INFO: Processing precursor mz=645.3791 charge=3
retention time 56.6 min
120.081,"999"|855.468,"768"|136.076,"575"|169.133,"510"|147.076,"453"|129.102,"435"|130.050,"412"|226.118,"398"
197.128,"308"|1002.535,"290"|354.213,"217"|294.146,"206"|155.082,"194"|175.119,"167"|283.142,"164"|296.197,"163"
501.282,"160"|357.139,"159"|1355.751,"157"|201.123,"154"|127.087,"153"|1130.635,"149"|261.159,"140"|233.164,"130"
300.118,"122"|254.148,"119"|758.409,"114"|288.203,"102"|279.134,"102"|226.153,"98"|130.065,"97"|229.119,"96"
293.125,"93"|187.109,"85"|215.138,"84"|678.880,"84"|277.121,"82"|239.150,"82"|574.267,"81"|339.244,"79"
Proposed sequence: LGPVVLPQKFPLNNELR
Conf.: strong
Mods: none | Precursor mass error: +0.3 ppm | Matched intensity: 38% | Precursor neutral mass: 1933.115 Da | Order not shown by the fragments: L1-L6, P7-Q8, L12-E15
What each peak is:
ion	m/z
y1+	175.119
y2+	288.203
y6+	758.409
y7+	855.468
y8+	1002.535
y9+	1130.635
y11+	1355.751
internal GPV	254.148
internal PVV	296.197
internal PQK	354.213
internal PQKF	501.282
F immonium	120.081

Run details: Sample details: material: conidial surface peptides (trypsin shaving); medium: potato dextrose agar. Proteolysis was carried out with trypsin. MS used: Q Exactive HF.